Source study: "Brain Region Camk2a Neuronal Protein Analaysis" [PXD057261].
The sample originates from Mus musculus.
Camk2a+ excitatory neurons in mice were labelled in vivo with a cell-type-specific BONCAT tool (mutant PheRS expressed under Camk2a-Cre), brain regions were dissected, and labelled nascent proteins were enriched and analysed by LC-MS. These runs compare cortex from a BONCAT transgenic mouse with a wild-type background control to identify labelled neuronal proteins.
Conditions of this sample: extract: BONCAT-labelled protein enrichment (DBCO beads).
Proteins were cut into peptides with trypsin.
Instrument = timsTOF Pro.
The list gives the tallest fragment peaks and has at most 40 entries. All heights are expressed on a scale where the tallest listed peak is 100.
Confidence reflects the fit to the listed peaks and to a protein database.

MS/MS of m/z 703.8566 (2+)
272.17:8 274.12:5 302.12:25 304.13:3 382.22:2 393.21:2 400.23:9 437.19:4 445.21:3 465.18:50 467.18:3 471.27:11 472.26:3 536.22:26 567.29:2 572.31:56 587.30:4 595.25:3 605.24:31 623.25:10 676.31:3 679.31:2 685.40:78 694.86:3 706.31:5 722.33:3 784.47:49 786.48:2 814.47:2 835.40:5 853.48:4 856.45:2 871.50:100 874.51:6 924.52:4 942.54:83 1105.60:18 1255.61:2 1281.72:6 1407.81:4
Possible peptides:
1) [Formyl]-C[Carbamidomethyl]LYASVLTAQPR (0.90)
Theoretical neutral mass: 1405.7024 Da | Cleavages seen: 9 of 11 | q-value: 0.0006 | Species: Mus musculus | Observed mass: 1405.699 Da | Order taken from the database: C1-L2, P11-R12
Explained peaks: 272.17 is y2, 274.12 is a2, 302.12 is b2, 382.22 is y3-H2O, 400.23 is y3, 437.19 is a3, 465.18 is b3, 471.27 is y4, 536.22 is b4, 572.31 is y5, 595.25 is a5, 605.24 is b5-H2O, 623.25 is b5, 685.40 is y6, 694.86 is precursor-H2O²⁺, 784.47 is y7, 835.40 is b7, 853.48 is y8-H2O, 871.50 is y8, 924.52 is y9-H2O, 942.54 is y9, 1105.60 is y10